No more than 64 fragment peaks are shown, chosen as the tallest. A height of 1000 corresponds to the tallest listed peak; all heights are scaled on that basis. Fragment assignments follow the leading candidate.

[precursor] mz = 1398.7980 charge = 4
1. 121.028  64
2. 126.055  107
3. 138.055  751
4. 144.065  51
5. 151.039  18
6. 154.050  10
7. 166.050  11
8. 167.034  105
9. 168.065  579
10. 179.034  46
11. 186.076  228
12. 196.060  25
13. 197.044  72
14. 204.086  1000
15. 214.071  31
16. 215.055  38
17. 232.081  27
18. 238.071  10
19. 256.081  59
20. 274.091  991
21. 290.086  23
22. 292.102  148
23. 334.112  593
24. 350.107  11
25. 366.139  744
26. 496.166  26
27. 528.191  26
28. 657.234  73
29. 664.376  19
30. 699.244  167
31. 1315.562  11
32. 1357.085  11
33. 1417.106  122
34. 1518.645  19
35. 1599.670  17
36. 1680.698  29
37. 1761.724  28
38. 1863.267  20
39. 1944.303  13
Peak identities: no assignments
Leading candidate: unknown

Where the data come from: The sample was sourced from Equus caballus. The sample: material: pregnant mare serum gonadotropin product; product: company D. The digestion used trypsin. Run on Q Exactive.